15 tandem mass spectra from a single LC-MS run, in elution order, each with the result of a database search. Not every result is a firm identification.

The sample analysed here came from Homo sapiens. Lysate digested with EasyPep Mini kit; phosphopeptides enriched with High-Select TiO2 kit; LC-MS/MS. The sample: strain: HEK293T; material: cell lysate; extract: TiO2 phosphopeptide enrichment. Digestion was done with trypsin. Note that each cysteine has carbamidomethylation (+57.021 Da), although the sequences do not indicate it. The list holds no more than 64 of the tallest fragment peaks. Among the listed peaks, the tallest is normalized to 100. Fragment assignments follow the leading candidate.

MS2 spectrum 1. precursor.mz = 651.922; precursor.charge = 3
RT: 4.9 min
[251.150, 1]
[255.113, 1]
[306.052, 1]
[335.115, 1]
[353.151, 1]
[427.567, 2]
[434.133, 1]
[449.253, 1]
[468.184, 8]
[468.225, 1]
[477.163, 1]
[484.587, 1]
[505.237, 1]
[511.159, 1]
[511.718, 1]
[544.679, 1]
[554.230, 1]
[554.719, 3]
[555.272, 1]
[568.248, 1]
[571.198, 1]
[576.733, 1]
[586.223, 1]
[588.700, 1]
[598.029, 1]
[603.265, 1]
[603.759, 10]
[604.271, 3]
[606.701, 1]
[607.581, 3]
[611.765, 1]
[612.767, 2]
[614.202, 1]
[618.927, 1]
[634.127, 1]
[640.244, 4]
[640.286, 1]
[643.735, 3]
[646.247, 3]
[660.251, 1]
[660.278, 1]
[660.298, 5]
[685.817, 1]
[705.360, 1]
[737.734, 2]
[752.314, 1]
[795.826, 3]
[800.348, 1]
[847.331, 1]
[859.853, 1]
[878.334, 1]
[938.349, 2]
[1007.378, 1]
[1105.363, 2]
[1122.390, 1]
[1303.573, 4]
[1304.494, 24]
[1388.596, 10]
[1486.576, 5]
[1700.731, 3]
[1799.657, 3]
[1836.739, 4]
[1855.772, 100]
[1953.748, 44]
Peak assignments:
611.765,y10++
1486.576,y12
353.151,b3
468.184,b4
1105.363,b9
1388.596,y12-H3PO4
752.314,y13-H3PO4++
795.826,y14-H3PO4++
1799.657,y15-NH3
859.853,y15-H3PO4++
878.334,b8-H3PO4
1007.378,b9-H3PO4
1122.390,b10-H3PO4
646.247,precursor-NH3+++
1953.748,precursor
Leading candidate: HQSDPS[Phospho]EDEDERSSQK
ID confidence: 85%
Also possible: another sequence or form [15%]
Molecular formula: C72H113N24O38P; Protein match: Serine/threonine-protein kinase Sgk3 (SGK3, Q96BR1); Observed mass: 1952.744 Da; Order not fixed by the main ion series: H1-S3, P5-S6, E7-E9, D10-K16

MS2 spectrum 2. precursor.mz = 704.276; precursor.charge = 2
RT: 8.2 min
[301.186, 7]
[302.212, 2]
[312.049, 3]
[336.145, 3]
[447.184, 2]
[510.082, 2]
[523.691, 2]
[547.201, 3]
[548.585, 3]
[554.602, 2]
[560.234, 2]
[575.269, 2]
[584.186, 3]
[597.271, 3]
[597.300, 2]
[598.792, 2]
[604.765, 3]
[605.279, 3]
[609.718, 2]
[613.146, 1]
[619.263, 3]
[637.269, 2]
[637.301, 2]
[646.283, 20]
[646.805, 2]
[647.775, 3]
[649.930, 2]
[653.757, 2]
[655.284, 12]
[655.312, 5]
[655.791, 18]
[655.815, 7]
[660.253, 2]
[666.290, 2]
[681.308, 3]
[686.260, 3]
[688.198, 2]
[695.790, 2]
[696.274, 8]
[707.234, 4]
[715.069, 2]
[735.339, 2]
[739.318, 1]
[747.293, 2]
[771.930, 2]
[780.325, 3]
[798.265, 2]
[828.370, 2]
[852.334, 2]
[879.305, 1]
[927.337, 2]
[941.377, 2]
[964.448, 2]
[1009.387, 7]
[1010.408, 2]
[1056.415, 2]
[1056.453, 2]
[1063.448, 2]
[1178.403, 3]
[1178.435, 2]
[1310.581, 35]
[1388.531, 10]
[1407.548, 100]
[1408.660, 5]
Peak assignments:
301.186,y3
666.290,y6
1178.403,y10
653.757,y11++
575.269,b5
604.765,y11-H3PO4++
828.370,b8-H3PO4
1009.387,b9-H3PO4
655.284,precursor-H3PO4++
1407.548,precursor
655.791,precursor-H3PO4++ isotope
Leading candidate: TKETDS[Phospho]PST[Phospho]PGK
ID confidence: 80%
Also possible: another sequence or form [20%]
Observed mass: 1406.537 Da

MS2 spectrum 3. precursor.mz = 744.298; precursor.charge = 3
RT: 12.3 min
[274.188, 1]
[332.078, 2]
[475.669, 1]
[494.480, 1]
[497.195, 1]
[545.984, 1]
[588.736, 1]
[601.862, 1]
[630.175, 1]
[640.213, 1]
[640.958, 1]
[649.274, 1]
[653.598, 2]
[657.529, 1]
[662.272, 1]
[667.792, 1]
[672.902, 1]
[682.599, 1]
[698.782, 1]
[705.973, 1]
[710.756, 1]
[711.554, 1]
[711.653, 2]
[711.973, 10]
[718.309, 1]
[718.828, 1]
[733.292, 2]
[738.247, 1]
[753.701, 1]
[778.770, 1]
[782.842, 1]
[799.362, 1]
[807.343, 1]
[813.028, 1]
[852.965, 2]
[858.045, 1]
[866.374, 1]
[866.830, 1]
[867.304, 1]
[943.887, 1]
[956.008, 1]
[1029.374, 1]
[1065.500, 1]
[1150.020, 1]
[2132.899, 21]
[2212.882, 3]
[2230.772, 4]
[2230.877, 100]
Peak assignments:
274.188,y2
682.599,y17+++
649.274,y5-H2O
2230.877,precursor
Leading candidate: GQSQTS[Phospho]PDHRSDTSS[Phospho]PEVR
ID confidence: 20%
Also possible: GQS[Phospho]QTSPDHRSDTSS[Phospho]PEVR [10%]; GQSQT[Phospho]SPDHRSDTSS[Phospho]PEVR [5%]; another sequence or form [65%]
Positional isomers that this scan does not fully resolve.
Observed mass: 2229.872 Da

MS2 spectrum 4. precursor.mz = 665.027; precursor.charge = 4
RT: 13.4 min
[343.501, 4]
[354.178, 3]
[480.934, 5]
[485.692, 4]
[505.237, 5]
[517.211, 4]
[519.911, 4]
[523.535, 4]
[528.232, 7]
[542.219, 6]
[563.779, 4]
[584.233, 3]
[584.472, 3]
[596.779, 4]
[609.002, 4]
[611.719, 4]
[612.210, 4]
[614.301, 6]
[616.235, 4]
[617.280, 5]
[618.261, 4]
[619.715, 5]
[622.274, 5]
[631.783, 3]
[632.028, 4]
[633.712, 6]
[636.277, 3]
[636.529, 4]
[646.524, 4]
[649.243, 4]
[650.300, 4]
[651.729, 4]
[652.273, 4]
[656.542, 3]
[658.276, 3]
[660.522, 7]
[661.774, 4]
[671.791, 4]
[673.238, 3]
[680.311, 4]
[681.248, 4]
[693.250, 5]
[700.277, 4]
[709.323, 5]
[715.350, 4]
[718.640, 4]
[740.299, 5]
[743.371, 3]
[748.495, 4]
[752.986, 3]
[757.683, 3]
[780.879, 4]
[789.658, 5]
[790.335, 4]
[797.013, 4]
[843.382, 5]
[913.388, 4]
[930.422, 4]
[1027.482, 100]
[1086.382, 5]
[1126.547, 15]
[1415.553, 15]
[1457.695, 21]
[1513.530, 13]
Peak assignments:
843.382,y8
930.422,y9
1027.482,y10
1126.547,y11
563.779,y11++
614.301,y12++
1457.695,y14
617.280,b6
789.658,b22+++
913.388,y9-NH3
505.237,y10-H2O++
1513.530,b14-H2O
660.522,precursor-H2O++++
Leading candidate: GNTESKT[Phospho]DGDDTETVPSEQSHASGK
ID confidence: 30%
Also possible: GNTES[Phospho]KTDGDDTETVPSEQSHASGK [30%]; GNTESKTDGDDT[Phospho]ETVPSEQSHASGK [20%]; GNT[Phospho]ESKTDGDDTETVPSEQSHASGK [10%]
Positional isomers that this scan does not fully resolve.
Protein match: Ribosome quality control complex subunit TCF25 (TCF25, Q9BQ70); Observed mass: 2656.079 Da

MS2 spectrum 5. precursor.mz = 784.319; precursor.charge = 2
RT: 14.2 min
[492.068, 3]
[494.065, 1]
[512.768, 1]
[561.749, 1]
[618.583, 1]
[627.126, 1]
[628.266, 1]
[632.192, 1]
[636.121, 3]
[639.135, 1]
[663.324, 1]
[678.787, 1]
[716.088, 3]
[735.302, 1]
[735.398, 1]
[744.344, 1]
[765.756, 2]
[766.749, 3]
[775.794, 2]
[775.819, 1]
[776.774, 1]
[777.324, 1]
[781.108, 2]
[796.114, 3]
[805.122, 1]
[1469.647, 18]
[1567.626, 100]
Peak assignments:
735.302,b7-H3PO4
775.794,precursor-NH3++
1567.626,precursor
Leading candidate: RYSGSDS[Phospho]DSISEGK
ID confidence: 15%
Also possible: RYSGS[Phospho]DSDSISEGK [15%]; RYS[Phospho]GSDSDSISEGK [10%]; RYSGSDSDS[Phospho]ISEGK [10%]; another sequence or form [50%]
Positional isomers that this scan does not fully resolve.
Observed mass: 1566.623 Da

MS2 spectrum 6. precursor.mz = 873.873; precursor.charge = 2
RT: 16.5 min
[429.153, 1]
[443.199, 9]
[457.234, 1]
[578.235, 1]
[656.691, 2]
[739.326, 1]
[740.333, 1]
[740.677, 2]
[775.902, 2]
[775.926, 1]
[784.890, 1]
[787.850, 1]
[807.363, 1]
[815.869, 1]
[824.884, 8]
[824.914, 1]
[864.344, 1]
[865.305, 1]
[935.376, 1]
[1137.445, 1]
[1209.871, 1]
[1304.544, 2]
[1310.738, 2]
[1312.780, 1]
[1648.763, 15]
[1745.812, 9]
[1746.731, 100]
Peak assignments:
429.153,y3
739.326,y6
1304.544,y11
443.199,b4
824.884,precursor-H3PO4++
1746.731,precursor
Leading candidate: RGNDPLTSS[Phospho]PGRS[Phospho]SR
ID confidence: 20%
Also possible: RGNDPLTSS[Phospho]PGRSS[Phospho]R [20%]; RGNDPLTS[Phospho]SPGRS[Phospho]SR [5%]; RGNDPLTS[Phospho]SPGRSS[Phospho]R [5%]; another sequence or form [50%]
Positional isomers that this scan does not fully resolve.
Observed mass: 1745.731 Da

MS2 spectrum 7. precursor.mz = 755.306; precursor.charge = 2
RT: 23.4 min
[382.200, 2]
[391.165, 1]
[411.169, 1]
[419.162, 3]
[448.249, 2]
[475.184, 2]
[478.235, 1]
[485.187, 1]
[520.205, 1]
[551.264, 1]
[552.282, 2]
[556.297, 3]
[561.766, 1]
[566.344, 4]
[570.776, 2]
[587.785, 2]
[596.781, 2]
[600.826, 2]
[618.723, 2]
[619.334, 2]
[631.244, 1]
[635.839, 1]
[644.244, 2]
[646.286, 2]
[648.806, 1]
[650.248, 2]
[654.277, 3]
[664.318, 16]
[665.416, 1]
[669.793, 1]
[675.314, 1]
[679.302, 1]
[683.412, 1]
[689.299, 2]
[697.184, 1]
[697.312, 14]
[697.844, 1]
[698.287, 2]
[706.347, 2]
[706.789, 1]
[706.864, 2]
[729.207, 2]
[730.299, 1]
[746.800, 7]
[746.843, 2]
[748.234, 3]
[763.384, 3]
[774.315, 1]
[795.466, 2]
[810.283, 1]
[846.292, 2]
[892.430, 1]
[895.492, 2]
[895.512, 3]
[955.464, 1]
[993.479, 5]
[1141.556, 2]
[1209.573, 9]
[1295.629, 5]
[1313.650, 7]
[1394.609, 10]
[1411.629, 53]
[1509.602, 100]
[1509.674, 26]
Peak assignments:
411.169,y3
664.318,y5
763.384,y6
382.200,y6++
892.430,y7
993.479,y8
570.776,y9++
654.277,y10++
846.292,b7
566.344,y5-H3PO4
665.416,y6-H3PO4
895.492,y8-H3PO4
448.249,y8-H3PO4++
561.766,y9-H2O++
1209.573,y10-H3PO4
648.806,y11-H3PO4++
419.162,b4-H3PO4
520.205,b5-H3PO4
729.207,b6-H2O
746.800,precursor-NH3++
1509.602,precursor
Leading candidate: DSS[Phospho]FTEVPRS[Phospho]PK
ID confidence: 90%
Also possible: DS[Phospho]SFTEVPRS[Phospho]PK [5%]
Positional isomers that this scan does not fully resolve.
Molecular formula: C58H94N16O27P2; Protein match: Supervillin (SVIL, O95425); Observed mass: 1508.597 Da; Order not fixed by the main ion series: D1-S2, P8-R9, S10-K12

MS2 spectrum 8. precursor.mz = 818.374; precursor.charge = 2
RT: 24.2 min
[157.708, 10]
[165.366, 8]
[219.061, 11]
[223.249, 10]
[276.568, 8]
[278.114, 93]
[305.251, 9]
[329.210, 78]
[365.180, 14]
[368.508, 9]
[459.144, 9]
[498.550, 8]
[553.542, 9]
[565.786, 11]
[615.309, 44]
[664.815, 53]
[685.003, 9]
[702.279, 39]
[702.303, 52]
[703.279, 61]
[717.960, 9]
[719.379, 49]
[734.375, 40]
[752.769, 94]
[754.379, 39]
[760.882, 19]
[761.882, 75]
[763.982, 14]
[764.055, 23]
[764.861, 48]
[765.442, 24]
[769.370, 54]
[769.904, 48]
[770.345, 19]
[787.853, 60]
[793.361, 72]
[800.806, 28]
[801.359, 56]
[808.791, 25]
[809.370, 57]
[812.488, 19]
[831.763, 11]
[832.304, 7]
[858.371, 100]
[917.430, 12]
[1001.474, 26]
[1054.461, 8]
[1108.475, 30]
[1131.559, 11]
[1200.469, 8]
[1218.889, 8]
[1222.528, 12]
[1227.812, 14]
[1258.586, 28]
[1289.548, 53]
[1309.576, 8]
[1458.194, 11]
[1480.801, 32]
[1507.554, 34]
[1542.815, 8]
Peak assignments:
702.279,y6
801.359,y7
858.371,y8
1108.475,y10
615.309,b6
1289.548,b12
917.430,b9-NH3
769.370,precursor-H3PO4++
809.370,precursor-H2O++
Leading candidate: QLSAQSYGVTSS[Phospho]TAR
ID confidence: 35%
Also possible: QLSAQSYGVTS[Phospho]STAR [20%]; QLSAQSYGVTSST[Phospho]AR [20%]; QLSAQSYGVT[Phospho]SSTAR [10%]
Positional isomers that this scan does not fully resolve.
Protein match: Nuclear pore complex protein Nup153 (NUP153, P49790); Observed mass: 1634.733 Da

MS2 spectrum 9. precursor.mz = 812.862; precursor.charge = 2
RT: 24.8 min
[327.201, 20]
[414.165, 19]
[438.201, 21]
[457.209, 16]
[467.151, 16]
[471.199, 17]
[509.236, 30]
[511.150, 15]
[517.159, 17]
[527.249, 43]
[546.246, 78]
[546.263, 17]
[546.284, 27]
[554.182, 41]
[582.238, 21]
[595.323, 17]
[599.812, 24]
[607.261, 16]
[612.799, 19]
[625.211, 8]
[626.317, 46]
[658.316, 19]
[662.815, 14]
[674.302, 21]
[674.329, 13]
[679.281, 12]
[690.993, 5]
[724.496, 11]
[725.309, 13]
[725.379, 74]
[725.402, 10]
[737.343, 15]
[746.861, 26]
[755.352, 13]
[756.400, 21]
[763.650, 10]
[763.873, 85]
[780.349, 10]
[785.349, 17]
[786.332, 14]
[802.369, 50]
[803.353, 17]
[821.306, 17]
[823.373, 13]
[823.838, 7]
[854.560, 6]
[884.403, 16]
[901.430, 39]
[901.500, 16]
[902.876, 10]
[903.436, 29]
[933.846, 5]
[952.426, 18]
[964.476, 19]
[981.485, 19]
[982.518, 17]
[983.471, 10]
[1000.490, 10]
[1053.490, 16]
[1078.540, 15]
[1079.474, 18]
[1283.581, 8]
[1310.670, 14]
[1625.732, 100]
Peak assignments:
546.246,y4
674.302,y5
802.369,y6
901.430,y7
1000.490,y8
554.182,b5
625.211,b6
823.373,b8
1079.474,b10
785.349,y6-NH3
884.403,y7-NH3
983.471,y8-NH3
527.249,b6-H3PO4
626.317,b7-H3PO4
725.379,b8-H3PO4
981.485,b10-H3PO4
1078.540,b11-H3PO4
763.873,precursor-H3PO4++
327.201,VVQ internal
Leading candidate: ALSDS[Phospho]AVVQQPNCR
ID confidence: 75%
Also possible: ALS[Phospho]DSAVVQQPNCR [25%]
Positional isomers that this scan does not fully resolve.
Protein match: AF4/FMR2 family member 3 (AFF3, P51826); Observed mass: 1623.709 Da

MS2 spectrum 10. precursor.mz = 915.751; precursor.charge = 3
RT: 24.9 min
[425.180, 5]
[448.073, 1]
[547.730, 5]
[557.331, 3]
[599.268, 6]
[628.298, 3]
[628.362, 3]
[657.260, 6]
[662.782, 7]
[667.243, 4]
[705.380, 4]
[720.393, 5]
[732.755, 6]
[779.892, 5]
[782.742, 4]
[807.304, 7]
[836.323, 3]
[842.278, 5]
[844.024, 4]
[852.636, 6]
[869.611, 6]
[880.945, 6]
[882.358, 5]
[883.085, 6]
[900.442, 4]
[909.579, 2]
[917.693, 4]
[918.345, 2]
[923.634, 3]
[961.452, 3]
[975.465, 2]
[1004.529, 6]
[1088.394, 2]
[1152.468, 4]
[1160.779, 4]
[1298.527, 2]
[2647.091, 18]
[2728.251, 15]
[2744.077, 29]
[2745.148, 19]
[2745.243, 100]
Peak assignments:
557.331,y5
628.362,y6
599.268,y11++
975.465,b8
1152.468,b21++
883.085,precursor-H3PO4+++
Leading candidate: EKEEETKTSNGDLSDS[Phospho]TVSADPVVK
ID confidence: 15%
Also possible: EKEEETKTSNGDLSDSTVS[Phospho]ADPVVK [10%]; EKEEETKTS[Phospho]NGDLSDSTVSADPVVK [10%]; EKEEETKTSNGDLSDST[Phospho]VSADPVVK [10%]; another sequence or form [55%]
Positional isomers that this scan does not fully resolve.
Observed mass: 2744.231 Da

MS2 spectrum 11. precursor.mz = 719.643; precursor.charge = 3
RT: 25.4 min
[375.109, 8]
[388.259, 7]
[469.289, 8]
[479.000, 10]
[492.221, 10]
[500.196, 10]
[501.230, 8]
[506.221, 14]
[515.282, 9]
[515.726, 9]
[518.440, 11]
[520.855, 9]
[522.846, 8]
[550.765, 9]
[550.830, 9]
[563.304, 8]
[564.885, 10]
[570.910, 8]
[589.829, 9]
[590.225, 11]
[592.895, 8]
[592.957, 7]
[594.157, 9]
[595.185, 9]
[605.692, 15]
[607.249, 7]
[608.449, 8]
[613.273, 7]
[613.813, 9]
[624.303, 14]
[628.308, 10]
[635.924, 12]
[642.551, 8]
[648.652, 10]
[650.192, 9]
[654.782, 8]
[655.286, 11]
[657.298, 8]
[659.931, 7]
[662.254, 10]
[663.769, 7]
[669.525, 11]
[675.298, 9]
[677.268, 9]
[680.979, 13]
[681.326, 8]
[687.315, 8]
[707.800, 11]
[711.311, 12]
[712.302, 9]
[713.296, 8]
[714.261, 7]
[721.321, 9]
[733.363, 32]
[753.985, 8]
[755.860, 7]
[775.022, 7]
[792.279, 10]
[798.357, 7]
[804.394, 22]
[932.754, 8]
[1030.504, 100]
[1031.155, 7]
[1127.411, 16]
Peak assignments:
733.363,y6
804.394,y7
1030.504,y9
628.308,y11++
1127.411,b10
677.268,b12++
Leading candidate: KSS[Phospho]PPASS[Phospho]PQPEAPTSSWR
ID confidence: 30%
Also possible: KSSPPAS[Phospho]S[Phospho]PQPEAPTSSWR [10%]; KS[Phospho]SPPASS[Phospho]PQPEAPTSSWR [5%]; KSS[Phospho]PPAS[Phospho]SPQPEAPTSSWR [5%]; another sequence or form [50%]
Positional isomers that this scan does not fully resolve.
Observed mass: 2155.907 Da

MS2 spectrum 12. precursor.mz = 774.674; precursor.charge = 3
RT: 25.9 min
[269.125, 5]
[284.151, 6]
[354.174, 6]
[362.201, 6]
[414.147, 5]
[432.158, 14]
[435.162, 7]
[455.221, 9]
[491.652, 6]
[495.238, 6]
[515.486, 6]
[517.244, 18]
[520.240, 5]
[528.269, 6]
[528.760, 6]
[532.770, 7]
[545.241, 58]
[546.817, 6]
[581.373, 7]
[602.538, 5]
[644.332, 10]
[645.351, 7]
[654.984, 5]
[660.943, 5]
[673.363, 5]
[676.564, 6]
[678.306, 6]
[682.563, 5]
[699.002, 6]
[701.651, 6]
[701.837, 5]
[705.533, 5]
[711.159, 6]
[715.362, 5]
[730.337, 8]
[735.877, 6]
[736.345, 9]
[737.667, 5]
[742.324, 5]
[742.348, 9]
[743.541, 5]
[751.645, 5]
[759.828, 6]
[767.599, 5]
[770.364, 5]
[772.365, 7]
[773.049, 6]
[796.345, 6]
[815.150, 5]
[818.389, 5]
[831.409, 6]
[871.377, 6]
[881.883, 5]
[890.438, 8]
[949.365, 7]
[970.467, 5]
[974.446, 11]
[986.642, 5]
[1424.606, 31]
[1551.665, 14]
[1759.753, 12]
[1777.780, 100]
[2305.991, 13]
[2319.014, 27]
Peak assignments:
362.201,y3
644.332,y6
715.362,y7
528.269,y10++
1424.606,y13
1777.780,y16
974.446,y18++
432.158,b4
545.241,b5
770.364,b7
1759.753,y16-H2O
414.147,b4-H2O
517.244,a5
Leading candidate: NEMGIPQQTTS[Phospho]PENAGPQNTK
ID confidence: 65%
Also possible: NEMGIPQQTT[Phospho]SPENAGPQNTK [15%]; NEMGIPQQT[Phospho]TSPENAGPQNTK [10%]
Positional isomers that this scan does not fully resolve.
Protein match: Disks large-associated protein 5 (DLGAP5, Q15398); Observed mass: 2321.000 Da

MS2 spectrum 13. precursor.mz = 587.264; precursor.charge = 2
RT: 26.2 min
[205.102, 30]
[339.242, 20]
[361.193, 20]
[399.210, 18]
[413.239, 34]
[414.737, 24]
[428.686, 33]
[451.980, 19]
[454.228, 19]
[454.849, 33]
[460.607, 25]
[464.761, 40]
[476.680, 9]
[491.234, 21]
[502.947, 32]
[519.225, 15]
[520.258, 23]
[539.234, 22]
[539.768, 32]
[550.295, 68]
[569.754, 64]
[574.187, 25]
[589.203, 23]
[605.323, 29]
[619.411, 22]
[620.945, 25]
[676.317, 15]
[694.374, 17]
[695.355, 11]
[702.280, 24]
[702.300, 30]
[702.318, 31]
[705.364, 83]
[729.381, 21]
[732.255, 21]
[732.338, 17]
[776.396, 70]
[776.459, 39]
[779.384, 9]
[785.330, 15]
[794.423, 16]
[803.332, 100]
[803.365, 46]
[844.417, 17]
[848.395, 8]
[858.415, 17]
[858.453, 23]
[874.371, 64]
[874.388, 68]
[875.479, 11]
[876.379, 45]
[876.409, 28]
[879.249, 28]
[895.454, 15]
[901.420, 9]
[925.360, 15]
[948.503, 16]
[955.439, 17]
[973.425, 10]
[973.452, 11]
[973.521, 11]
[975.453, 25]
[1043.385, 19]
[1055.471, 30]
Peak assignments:
589.203,y5
702.280,y6
803.332,y7
874.371,y8
705.364,y7-H3PO4
785.330,y7-H2O
776.396,y8-H3PO4
428.686,y8-H2O++
955.439,y9-H2O
454.228,b5-H2O
Leading candidate: EAVATIMS[Phospho]GSK
ID confidence: 70%
Also possible: EAVATIMSGS[Phospho]K [30%]
Positional isomers that this scan does not fully resolve.
Protein match: Protein regulator of cytokinesis 1 (PRC1, O43663); Observed mass: 1172.513 Da

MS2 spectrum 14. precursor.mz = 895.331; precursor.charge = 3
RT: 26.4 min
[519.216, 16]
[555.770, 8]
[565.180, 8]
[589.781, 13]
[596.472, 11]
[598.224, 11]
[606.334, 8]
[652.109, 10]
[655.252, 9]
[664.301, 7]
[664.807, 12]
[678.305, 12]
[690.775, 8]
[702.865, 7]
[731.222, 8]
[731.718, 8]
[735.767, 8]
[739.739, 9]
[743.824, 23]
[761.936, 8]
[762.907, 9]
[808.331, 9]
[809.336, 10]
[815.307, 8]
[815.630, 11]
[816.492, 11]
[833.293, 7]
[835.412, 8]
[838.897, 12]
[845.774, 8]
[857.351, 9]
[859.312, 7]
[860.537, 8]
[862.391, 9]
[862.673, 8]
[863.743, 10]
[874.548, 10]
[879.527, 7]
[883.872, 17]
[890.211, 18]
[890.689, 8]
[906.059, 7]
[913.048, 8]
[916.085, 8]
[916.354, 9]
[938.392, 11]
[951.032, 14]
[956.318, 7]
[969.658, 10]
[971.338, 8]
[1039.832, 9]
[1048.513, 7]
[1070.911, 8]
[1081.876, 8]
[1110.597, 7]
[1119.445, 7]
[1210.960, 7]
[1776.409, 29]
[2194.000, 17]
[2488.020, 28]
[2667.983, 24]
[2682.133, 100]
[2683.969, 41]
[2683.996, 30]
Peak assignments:
1039.832,y17++
606.334,b5
678.305,b12++
743.824,b13++
808.331,b14++
971.338,y8-H3PO4
862.673,precursor-H3PO4+++
2683.996,precursor
Leading candidate: QQHVISTEEGDMMET[Phospho]NS[Phospho]TDDEK
ID confidence: 30%
Also possible: QQHVISTEEGDMMET[Phospho]NST[Phospho]DDEK [15%]; QQHVISTEEGDMMETNS[Phospho]T[Phospho]DDEK [15%]; another sequence or form [40%]
Positional isomers that this scan does not fully resolve.
Observed mass: 2682.971 Da

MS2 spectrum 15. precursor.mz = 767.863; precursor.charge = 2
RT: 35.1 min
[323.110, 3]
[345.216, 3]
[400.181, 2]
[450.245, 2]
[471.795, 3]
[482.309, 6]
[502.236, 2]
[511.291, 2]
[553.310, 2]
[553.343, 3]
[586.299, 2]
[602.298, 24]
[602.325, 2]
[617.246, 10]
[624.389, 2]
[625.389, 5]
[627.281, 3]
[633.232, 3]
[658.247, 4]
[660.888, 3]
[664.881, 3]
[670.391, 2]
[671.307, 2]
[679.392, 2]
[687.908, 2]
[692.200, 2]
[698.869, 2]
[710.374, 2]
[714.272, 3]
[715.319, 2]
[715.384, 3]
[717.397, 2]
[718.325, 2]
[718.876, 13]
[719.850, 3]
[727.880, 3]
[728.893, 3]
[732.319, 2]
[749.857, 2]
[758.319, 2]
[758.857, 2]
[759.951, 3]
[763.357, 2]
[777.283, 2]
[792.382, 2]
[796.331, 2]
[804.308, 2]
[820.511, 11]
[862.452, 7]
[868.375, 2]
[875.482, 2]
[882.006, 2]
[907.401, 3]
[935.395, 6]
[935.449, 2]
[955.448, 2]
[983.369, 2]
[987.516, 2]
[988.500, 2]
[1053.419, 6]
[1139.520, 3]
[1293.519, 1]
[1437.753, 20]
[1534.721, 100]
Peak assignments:
482.309,y4
553.343,y5
624.389,y6
820.511,y8
987.516,y9
1053.419,b9
450.245,b4-H3PO4
617.246,b5-H3PO4
955.448,b9-H3PO4
718.876,precursor-H3PO4++
758.857,precursor-H2O++
1534.721,precursor
Leading candidate: [Gln->pyro-Glu]-QRS[Phospho]LS[Phospho]PVAAPPLR
ID confidence: 90%
Also possible: none
Molecular formula: C61H105N19O23P2; Protein match: Putative RNA-binding protein 15B (RBM15B, Q8NDT2); Observed mass: 1533.711 Da; Order not fixed by the main ion series: Q1-L4, P6-V7, P10-R13